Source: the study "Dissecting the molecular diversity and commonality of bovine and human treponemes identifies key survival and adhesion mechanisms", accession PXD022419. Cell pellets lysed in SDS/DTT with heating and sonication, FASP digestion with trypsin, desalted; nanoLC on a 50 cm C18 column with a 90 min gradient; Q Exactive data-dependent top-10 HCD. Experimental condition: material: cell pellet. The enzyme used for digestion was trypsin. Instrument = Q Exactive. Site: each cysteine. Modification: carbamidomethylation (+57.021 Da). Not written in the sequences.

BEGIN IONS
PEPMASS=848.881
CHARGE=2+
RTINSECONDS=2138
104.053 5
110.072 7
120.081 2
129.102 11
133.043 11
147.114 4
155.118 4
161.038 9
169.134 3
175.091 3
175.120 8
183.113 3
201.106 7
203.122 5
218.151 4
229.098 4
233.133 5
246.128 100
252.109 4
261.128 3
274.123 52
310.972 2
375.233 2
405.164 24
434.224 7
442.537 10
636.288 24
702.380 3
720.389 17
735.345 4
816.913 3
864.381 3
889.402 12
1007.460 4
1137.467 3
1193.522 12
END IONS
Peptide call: CIMVTNNEVSDSEAK (confidence 99%)
PTMs: only the fixed ones | Chemical formula: C67H113N19O28S2 | Monoisotopic mass: 1695.7444 Da | Cleavages seen: 9 of 14 | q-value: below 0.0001 | From protein: Site-specific DNA-methyltransferase (FUT82_12495, A0AAE6IV25) | Position in protein: 510-524 | Neutral mass: 1695.747 Da
Identified fragments: 147.114 y1+; 218.151 y2+; 434.224 y4+; 636.288 y6+; 735.345 y7+; 864.381 y8+; 1193.522 y11+; 274.123 b2+; 405.164 b3+; 129.102 y1-H2O+; 133.043 a1+; 246.128 a2+; 104.053 immonium M